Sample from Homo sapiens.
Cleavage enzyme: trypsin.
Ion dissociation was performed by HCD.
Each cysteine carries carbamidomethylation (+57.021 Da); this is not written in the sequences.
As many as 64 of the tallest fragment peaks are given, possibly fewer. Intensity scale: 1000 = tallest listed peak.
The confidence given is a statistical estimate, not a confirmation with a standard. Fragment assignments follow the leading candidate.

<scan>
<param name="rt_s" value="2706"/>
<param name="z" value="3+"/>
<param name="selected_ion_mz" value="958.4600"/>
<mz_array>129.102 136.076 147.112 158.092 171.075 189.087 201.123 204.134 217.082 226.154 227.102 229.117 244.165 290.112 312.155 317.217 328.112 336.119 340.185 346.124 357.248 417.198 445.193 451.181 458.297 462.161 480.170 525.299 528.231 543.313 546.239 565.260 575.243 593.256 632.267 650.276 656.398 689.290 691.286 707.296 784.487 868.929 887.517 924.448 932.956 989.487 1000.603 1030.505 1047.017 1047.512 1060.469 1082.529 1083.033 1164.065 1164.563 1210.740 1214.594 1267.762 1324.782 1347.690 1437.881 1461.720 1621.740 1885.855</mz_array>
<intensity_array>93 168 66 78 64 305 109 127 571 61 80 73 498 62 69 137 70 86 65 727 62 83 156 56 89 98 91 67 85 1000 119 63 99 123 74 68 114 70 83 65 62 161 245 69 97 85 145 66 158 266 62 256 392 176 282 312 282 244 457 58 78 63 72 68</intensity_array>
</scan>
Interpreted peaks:
mz,ion
147.112,y1
204.134,y2
317.217,y3
543.313,y5
656.398,y6
784.487,y7
1347.690,y12
1461.720,y13
868.929,y15++
932.956,y16++
989.487,y17++
1047.017,y18++
1082.529,y19++
1164.065,y20++
1214.594,y21++
217.082,b2
346.124,b3
445.193,b4
546.239,b5
129.102,y1-H2O
525.299,y5-H2O
924.448,y16-NH3++
328.112,b3-H2O
528.231,b5-H2O
691.286,b6-H2O
189.087,a2
417.198,a4
201.123,internal VT
227.102,internal PE
229.117,internal EV
340.185,internal IPE
451.181,internal TYAD
136.076,immonium Y
1047.512,y18++ iso1
1083.033,y19++ iso1
1164.563,y20++ iso1
Possible identities:
- SEEVTYADLQFQNSSEMEKIPEIGK isolated at M+1 (high)
Modifications: none | Elemental formula: C124H194N30O46S | Share of listed intensity explained: 65% | Cleavages seen: 17 of 24 | Observed mass: 2872.358 Da (M+1 peak) | Order not fixed by the main ion series: S1-E2, F11-Q12, S14-E18, P21-E22